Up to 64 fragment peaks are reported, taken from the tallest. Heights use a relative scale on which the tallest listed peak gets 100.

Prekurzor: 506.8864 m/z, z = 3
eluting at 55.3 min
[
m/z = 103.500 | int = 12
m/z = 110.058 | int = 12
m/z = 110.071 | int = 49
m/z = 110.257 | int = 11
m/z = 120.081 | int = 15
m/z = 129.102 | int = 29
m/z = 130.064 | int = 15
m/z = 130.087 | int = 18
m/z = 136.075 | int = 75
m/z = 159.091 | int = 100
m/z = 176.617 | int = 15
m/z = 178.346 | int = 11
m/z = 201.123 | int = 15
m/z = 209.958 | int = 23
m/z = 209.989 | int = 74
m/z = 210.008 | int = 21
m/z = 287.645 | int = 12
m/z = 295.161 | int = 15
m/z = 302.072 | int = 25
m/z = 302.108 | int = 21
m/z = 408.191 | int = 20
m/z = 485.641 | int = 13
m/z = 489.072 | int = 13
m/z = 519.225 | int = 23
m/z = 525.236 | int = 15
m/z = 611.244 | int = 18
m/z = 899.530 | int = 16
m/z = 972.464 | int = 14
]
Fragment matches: 408.19 y3, 519.23 y7++, 611.24 b5, 129.10 y1-H2O, 130.09 y1-NH3, 110.07 imm. H, 159.09 imm. W
Putative IDs: {"TNHEEWWQTC(cam)K": "90%"}
Mods: carbamidomethylation on C10; Chemical formula: C66H91N19O21S; Intensity explained: 37%; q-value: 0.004; Neutral mass: 1517.637 Da

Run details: Sampled organism(s): Arabidopsis thaliana. Experimental condition: strain: Columbia-0; genotype: wild type. Cleavage enzyme: trypsin. Recorded with HCD fragmentation (instrument: Q Exactive HF).